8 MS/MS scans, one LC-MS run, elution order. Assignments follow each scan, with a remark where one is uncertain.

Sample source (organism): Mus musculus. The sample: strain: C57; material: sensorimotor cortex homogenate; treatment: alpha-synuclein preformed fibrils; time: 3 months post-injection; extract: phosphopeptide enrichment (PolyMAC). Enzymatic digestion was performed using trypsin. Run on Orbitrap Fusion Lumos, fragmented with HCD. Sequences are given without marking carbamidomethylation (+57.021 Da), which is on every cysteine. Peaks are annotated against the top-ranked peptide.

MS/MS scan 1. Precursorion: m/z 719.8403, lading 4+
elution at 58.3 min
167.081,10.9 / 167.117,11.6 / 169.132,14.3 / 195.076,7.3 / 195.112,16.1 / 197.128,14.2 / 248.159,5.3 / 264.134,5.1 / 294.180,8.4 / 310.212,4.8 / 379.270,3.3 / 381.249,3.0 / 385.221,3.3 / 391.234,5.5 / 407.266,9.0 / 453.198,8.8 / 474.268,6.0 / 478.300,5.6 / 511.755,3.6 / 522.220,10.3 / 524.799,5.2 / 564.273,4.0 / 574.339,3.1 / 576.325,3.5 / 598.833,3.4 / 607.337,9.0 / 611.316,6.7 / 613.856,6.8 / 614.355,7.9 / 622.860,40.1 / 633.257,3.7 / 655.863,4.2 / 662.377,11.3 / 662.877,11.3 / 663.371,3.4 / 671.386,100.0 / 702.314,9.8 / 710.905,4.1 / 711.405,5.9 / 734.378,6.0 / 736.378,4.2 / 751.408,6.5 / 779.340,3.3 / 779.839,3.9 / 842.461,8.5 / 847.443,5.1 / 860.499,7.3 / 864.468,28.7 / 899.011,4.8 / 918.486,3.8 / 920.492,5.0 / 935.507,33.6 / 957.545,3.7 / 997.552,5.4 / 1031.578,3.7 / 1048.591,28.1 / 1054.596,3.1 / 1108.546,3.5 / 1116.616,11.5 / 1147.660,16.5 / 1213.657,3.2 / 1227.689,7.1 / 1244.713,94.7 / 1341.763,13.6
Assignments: 564.273 y5 | 734.378 y7 +GI | 1108.546 y11 | 611.316 y12^2 +L | 779.340 b13^2 | 633.257 b11-NH3^2 | 779.839 b13^2 isotope
Peptide: ESSRDTS[+79.9663]PVRSFQPLGPGYGISQSSR at M+1
Reliability: 20%
Lower-ranked matches: ESS[+79.9663]RDTSPVRSFQPLGPGYGISQSSR at M+1, 5%; ES[+79.9663]SRDTSPVRSFQPLGPGYGISQSSR at M+1, 5%; ESSRDT[+79.9663]SPVRSFQPLGPGYGISQSSR at M+1, 5%

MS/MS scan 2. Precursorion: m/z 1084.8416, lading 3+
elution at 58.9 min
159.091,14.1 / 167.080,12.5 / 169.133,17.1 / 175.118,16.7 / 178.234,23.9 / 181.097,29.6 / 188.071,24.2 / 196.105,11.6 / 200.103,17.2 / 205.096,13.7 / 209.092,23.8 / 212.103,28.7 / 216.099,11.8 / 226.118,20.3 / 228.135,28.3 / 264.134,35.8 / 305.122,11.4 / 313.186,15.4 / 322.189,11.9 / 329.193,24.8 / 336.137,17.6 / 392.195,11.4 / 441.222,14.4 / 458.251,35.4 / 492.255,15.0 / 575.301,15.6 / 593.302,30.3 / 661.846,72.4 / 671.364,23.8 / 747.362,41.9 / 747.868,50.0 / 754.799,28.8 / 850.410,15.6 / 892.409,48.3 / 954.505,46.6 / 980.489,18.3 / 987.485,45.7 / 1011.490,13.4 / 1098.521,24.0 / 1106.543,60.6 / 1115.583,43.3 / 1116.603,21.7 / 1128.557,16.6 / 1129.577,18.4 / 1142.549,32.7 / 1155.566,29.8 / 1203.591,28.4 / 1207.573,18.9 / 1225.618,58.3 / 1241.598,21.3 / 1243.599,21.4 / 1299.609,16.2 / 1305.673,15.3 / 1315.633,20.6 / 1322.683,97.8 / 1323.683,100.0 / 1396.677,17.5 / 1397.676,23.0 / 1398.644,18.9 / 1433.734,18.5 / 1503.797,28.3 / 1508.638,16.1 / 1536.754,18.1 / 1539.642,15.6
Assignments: 175.118 y1 +R | 458.251 y3 +PW | 671.364 y6 +GGV | 954.505 y9 +PSV | 1225.618 y12 +PSS | 1322.683 y13 +P | 661.846 y13^2 | 492.255 b5 | 593.302 b6 +T | 441.222 y3-NH3 | 1305.673 y13-NH3 | 575.301 b6-H2O | 228.135 a3 | 226.118 int. PAG | 313.186 int. VGGV | 159.091 imm W | 1323.683 y13 isotope
Peptide: GTPVHTPKES[+79.9663]PAGT[+79.9663]PNPTPPSSPSVGGVPWR at M+1
Reliability: 45%
Lower-ranked matches: GTPVHTPKES[+79.9663]PAGTPNPT[+79.9663]PPSSPSVGGVPWR at M+1, 10%; GTPVHTPKESPAGT[+79.9663]PNPT[+79.9663]PPSSPSVGGVPWR at M+1, 10%; GTPVHT[+79.9663]PKES[+79.9663]PAGTPNPTPPSSPSVGGVPWR at M+1, 10%

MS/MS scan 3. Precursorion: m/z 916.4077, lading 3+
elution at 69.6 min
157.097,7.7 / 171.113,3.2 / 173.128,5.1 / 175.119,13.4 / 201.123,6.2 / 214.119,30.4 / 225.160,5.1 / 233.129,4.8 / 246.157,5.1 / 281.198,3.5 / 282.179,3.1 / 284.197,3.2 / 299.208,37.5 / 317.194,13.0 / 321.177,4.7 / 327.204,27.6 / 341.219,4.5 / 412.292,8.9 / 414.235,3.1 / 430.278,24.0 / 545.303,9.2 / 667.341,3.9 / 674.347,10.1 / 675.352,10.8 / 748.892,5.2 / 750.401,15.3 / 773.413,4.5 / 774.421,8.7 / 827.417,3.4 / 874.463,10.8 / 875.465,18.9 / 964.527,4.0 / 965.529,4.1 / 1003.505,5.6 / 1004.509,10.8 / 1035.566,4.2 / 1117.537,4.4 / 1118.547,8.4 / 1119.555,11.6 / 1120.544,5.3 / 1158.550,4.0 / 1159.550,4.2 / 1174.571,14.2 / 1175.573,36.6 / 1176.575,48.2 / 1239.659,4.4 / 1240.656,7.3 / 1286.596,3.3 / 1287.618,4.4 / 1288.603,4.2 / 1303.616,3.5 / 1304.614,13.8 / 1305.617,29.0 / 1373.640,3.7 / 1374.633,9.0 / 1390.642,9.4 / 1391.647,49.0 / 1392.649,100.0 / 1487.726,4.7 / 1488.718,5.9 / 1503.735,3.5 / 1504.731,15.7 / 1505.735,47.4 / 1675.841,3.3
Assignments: 175.119 y1 +R | 246.157 y2 +A | 317.194 y3 +A | 874.463 y8 | 1003.505 y9 +E | 1117.537 y10 +N | 1174.571 y11 +G | 1303.616 y12 +Q[+0.9840] | 1374.633 y13 +A | 157.097 b2 +GV | 214.119 b3 +G | 1286.596 y12-NH3 | 875.465 y8 isotope | 1004.509 y9 isotope | 1118.547 y10 isotope | 1119.555 y10 2nd isotope | 1175.573 y11 isotope | 1176.575 y11 2nd isotope | 1304.614 y12 isotope
Peptide: GVGSS[+79.9663]M[+15.9949]AQLLTCAAQ[+0.9840]GNEHYTGVAAR at M+1
Reliability: 75%
Lower-ranked matches: GVGSS[+79.9663]M[+15.9949]AQLLTCAAQGNEHYTGVAAR at M+2, 5%

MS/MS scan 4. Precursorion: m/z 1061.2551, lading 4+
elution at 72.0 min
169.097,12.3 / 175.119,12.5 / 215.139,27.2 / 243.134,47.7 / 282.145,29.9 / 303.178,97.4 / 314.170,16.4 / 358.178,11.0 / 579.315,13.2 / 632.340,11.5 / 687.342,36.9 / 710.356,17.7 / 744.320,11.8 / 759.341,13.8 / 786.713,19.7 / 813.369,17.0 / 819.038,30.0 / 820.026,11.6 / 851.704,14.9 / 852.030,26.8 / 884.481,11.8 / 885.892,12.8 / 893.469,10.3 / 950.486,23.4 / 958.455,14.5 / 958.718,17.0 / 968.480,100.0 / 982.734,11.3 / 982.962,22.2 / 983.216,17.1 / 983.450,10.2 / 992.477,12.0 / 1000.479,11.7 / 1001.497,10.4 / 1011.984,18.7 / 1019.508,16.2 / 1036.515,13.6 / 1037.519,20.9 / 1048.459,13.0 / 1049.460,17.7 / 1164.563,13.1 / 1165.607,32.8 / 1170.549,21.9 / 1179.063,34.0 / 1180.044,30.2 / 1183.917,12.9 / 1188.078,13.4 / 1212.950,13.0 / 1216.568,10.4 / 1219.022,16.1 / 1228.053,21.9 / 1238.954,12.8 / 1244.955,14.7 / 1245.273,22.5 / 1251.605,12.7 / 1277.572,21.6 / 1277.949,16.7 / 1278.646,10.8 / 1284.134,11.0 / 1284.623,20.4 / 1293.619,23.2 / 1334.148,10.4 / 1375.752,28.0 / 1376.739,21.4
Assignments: 175.119 y1 +R | 303.178 y2 +Q | 687.342 y6 | 968.480 y9 +PPS | 759.341 y13^2 | 243.134 b2 +LE | 314.170 b3 +A | 710.356 y13-H3PO4^2 | 885.892 y16-H3PO4^2 | 1049.460 y19-H3PO4^2 | 1228.053 y22-H3PO4^2 | 884.481 b19-H2O^2 | 215.139 a2 | 169.097 int. AP | 282.145 int. PPS | 358.178 int. PPY | 579.315 int. PPSPSL
Peptide: LEAPPSPSLGSGLGSKPLPPYPTEPSS[+79.9663]PERS[+79.9663]PPSPATDQR at M+1
Reliability: 60%
Lower-ranked matches: LEAPPSPSLGSGLGSKPLPPYPTEPS[+79.9663]SPERS[+79.9663]PPSPATDQR at M+1, 15%; LEAPPSPSLGSGLGSKPLPPYPTEPSS[+79.9663]PERSPPS[+79.9663]PATDQR at M+1, 10%

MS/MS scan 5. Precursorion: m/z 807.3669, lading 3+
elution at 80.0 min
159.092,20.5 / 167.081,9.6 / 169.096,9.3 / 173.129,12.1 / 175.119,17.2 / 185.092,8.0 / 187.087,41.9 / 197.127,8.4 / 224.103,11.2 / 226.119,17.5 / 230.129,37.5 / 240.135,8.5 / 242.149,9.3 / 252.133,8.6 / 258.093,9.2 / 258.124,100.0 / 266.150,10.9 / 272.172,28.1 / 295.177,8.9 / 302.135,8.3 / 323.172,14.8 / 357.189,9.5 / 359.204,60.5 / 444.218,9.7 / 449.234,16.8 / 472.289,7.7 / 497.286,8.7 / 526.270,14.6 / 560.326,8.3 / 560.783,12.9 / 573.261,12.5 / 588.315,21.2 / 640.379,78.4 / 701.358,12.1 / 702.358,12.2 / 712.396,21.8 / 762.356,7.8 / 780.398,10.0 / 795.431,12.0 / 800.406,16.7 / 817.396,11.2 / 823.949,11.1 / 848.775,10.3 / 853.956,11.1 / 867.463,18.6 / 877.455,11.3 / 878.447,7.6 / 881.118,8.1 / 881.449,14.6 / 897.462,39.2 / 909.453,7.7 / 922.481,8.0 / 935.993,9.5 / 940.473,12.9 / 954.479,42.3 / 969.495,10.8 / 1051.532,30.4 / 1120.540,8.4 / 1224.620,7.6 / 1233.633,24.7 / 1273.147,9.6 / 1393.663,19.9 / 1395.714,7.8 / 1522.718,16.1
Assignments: 175.119 y1 +R | 272.172 y2 +P | 359.204 y3 +S | 472.289 y4 +I | 640.379 y6 +PA | 897.462 y8 +PC | 449.234 y8^2 | 954.479 y9 +G | 1051.532 y10 +P | 526.270 y10^2 | 258.124 b2 +AW | 357.189 b3 +V | 444.218 b4 +S | 560.783 y11-H3PO4^2 | 1233.633 y12-H3PO4 | 1393.663 y13-H3PO4 | 230.129 a2 | 167.081 int. SP-H2O | 169.096 int. PA | 185.092 int. SP | 242.149 int. IQ | 252.133 int. PGP | 258.093 int. PC | 302.135 int. VSD | 159.092 imm W
Peptide: AWVSDIQECLS[+79.9663]PGPCPAISPR
Reliability: 99%
Lower-ranked matches: nothing close
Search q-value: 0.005

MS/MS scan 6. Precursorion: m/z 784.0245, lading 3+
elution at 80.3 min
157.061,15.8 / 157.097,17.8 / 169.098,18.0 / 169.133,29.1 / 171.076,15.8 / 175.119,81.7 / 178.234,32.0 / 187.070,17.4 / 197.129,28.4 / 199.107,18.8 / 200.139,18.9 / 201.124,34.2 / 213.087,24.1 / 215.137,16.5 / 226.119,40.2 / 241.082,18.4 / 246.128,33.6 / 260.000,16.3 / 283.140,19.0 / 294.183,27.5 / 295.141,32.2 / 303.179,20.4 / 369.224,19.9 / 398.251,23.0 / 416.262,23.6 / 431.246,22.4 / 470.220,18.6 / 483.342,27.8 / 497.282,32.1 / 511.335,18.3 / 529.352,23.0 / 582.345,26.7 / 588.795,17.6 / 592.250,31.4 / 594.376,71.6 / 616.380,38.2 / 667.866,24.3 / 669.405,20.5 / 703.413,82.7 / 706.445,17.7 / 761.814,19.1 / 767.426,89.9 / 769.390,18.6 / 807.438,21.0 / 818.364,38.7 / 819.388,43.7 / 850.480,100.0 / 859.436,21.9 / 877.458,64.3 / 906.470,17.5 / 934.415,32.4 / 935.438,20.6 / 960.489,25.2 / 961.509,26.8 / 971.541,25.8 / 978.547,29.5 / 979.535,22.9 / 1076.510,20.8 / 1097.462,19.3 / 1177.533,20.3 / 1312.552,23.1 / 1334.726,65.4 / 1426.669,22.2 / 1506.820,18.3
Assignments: 175.119 y1 +R | 303.179 y2 +Q | 416.262 y3 +I | 529.352 y4 +L | 616.380 y5 +S | 703.413 y6 +S | 850.480 y7 +F | 978.547 y8 +Q | 1097.462 y18^2 | 398.251 b3 +RLQ | 511.335 b4 +I | 961.509 y8-NH3 | 594.376 b5-H3PO4 | 483.342 a4
Peptide: RLQIT[+79.9663]PDS[+79.9663]N[+0.9840]GEQFSSLIQR
Reliability: 70%
Lower-ranked matches: RLQIT[+79.9663]PDS[+79.9663]NGEQFSSLIQR at M+1, 15%

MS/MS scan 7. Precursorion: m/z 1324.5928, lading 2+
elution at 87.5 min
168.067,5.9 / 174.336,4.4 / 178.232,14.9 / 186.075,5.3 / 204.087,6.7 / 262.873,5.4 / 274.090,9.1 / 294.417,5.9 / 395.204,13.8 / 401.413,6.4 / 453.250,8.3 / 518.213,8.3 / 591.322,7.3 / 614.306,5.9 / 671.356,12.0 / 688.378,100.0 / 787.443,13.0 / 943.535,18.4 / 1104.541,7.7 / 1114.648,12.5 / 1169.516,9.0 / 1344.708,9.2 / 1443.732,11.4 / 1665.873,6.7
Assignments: 395.204 y3 +GYR | 591.322 y5 +PV | 688.378 y6 +P | 787.443 y7 +V | 943.535 y9 +GV | 518.213 b5 | 671.356 y6-NH3
Peptide: ISDSDIS[+79.9663]DYEVDDGIGVVPPVGYR at M+1
Reliability: 50%
Lower-ranked matches: ISDSDISDY[+79.9663]EVDDGIGVVPPVGYR at M+1, 25%; ISDS[+79.9663]DISDYEVDDGIGVVPPVGYR at M+1, 5%

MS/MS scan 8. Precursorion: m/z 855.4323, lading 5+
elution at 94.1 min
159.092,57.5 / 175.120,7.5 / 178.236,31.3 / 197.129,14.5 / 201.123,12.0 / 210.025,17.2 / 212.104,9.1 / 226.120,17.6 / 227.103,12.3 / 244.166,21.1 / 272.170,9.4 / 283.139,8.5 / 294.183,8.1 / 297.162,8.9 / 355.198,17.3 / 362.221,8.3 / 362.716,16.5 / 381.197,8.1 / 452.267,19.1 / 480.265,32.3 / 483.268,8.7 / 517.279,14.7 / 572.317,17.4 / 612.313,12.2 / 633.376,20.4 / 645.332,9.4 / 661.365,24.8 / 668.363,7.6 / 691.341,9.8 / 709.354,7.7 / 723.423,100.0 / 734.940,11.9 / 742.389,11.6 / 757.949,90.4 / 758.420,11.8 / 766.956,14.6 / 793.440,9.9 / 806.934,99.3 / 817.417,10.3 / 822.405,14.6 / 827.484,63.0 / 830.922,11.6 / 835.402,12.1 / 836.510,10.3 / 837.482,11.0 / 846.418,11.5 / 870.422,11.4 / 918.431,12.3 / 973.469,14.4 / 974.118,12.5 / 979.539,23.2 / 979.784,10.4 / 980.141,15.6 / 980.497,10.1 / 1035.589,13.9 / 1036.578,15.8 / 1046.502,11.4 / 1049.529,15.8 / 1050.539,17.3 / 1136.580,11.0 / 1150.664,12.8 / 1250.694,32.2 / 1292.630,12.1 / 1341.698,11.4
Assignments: 244.166 y2 +PK | 723.423 y6 | 836.510 y7 +I | 483.268 y8^2 +E | 1036.578 y9 +A | 197.129 b2 +VP | 355.198 b4 +SA | 1049.529 b11 | 835.402 b9-H2O | 830.922 b17-H3PO4^2 | 226.120 int. APG | 283.139 int. PGQ | 294.183 int. PVP | 159.092 imm W | 1050.539 b11 isotope
Peptide: VPSAPGQESPVPDTKST[+79.9663]PPTRNEPTTPSWLAEIPPWVPK at M+2
Reliability: 20%
Lower-ranked matches: VPSAPGQESPVPDTKSTPPTRNEPTT[+79.9663]PSWLAEIPPWVPK at M+2, 10%; VPSAPGQESPVPDTKS[+79.9663]TPPTRNEPTTPSWLAEIPPWVPK at M+2, 10%; VPSAPGQES[+79.9663]PVPDTKSTPPTRNEPTTPSWLAEIPPWVPK at M+2, 5%